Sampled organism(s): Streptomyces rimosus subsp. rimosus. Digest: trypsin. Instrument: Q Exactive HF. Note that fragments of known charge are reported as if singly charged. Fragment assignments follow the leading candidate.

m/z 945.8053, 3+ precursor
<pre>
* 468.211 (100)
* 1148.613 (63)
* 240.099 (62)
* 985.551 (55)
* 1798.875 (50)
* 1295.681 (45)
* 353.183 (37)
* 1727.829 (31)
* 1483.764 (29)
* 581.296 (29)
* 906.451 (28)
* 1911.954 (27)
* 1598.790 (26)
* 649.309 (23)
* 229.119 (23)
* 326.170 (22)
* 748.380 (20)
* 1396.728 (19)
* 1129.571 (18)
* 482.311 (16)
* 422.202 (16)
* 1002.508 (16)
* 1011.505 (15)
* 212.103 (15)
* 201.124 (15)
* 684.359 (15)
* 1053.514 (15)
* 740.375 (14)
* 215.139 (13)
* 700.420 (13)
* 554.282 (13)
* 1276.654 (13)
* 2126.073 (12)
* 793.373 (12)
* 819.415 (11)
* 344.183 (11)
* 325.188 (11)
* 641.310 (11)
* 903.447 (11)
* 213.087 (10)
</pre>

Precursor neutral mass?
In daltons, 2834.394, from (m/z − 1.00728) × 3.

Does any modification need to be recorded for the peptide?
Yes, the peptide has cyclisation to pyroglutamate on the N-terminus.

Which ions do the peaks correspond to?
201.124 -> int(LD-CO), 212.103 -> a_2, 215.139 -> int(TL), 229.119 -> int(LD), 240.099 -> b_2, 325.188 -> a_3, 326.170 -> int(LET-H2O), 344.183 -> int(LET), 353.183 -> b_3, 468.211 -> b_4, 482.311 -> y_4, 581.296 -> b_5, 700.420 -> y_6, 793.373 -> b_7-H2O, 906.451 -> b_8-H2O, 985.551 -> y_9, 1148.613 -> y_10, 1295.681 -> y_11, 1396.728 -> y_12, 1483.764 -> y_13, 1598.790 -> y_14, 1727.829 -> y_15, 1798.875 -> y_16, 1911.954 -> y_17, 2126.073 -> y_19

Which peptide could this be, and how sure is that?
(-17.03)-QQLDLETLLAEDSTFYGDLFAHVVK (99%)